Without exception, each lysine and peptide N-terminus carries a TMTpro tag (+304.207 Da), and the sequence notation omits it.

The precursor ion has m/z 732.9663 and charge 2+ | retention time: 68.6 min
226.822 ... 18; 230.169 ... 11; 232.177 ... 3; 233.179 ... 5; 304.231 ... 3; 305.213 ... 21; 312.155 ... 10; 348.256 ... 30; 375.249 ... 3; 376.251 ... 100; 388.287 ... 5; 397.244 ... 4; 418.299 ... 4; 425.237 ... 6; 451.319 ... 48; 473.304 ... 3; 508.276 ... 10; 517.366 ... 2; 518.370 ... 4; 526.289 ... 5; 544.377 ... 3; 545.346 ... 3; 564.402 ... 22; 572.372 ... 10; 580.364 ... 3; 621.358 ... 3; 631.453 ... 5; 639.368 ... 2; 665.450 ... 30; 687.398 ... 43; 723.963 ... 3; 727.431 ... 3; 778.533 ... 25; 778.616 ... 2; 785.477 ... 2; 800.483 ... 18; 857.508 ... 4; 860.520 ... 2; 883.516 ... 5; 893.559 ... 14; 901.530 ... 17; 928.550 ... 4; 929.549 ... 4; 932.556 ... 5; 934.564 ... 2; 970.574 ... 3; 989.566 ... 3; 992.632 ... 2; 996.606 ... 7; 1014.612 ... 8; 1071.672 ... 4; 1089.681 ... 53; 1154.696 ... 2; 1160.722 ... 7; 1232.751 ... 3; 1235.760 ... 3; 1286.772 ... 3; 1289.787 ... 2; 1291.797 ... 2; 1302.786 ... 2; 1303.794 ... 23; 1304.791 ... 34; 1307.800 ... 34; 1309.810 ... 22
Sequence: APVDITIK 99%
Monoisotopic mass: 1463.9209 Da; Explained intensity: 66%; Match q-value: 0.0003; From protein: Phenylalanine--tRNA ligase beta subunit (pheT, Q6MMJ1); Organism: Bdellovibrio bacteriovorus
Matched peaks:
226.822 ... 18 [?]; 230.169 ... 11 [?]; 232.177 ... 3 [?]; 233.179 ... 5 [?]; 304.231 ... 3 [?]; 305.213 ... 21 [cleaved tag]; 312.155 ... 10 [int PVD]; 348.256 ... 30 [a1]; 375.249 ... 3 [?]; 376.251 ... 100 [b1]; 388.287 ... 5 [?]; 397.244 ... 4 [?]; 418.299 ... 4 [?]; 425.237 ... 6 [int PVDI]; 451.319 ... 48 [y1]; 473.304 ... 3 [b2]; 508.276 ... 10 [?]; 517.366 ... 2 [?]; 518.370 ... 4 [?]; 526.289 ... 5 [int PVDIT]; 544.377 ... 3 [a3]; 545.346 ... 3 [y7^2]; 564.402 ... 22 [y2]; 572.372 ... 10 [b3]; 580.364 ... 3 [?]; 621.358 ... 3 [?]; 631.453 ... 5 [?]; 639.368 ... 2 [int PVDITI]; 665.450 ... 30 [y3]; 687.398 ... 43 [b4]; 723.963 ... 3 [prec-H2O^2]; 727.431 ... 3 [?]; 778.533 ... 25 [y4]; 778.616 ... 2 [?]; 785.477 ... 2 [?]; 800.483 ... 18 [b5]; 857.508 ... 4 [?]; 860.520 ... 2 [?]; 883.516 ... 5 [b6-H2O]; 893.559 ... 14 [y5]; 901.530 ... 17 [b6]; 928.550 ... 4 [?]; 929.549 ... 4 [?]; 932.556 ... 5 [?]; 934.564 ... 2 [?]; 970.574 ... 3 [?]; 989.566 ... 3 [?]; 992.632 ... 2 [y6]; 996.606 ... 7 [b7-H2O]; 1014.612 ... 8 [b7]; 1071.672 ... 4 [y7-H2O]; 1089.681 ... 53 [y7]; 1154.696 ... 2 [?]; 1160.722 ... 7 [?]; 1232.751 ... 3 [?]; 1235.760 ... 3 [?]; 1286.772 ... 3 [?]; 1289.787 ... 2 [?]; 1291.797 ... 2 [?]; 1302.786 ... 2 [?]; 1303.794 ... 23 [?]; 1304.791 ... 34 [?]; 1307.800 ... 34 [?]; 1309.810 ... 22 [?]

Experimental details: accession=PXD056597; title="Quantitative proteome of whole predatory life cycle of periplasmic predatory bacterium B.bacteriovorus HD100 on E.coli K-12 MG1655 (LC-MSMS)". Sample: Bdellovibrio bacteriovorus HD100. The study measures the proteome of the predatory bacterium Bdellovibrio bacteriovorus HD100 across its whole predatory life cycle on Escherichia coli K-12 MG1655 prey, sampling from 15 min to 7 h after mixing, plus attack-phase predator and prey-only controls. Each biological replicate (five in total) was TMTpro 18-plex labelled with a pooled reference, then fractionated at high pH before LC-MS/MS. Sample details: strain: HD100 and K-12 MG1655; material: cell pellet; genotype: wild type; medium: Ca/HEPES buffer. Cleaved with trypsin. MS used: Orbitrap Fusion Lumos.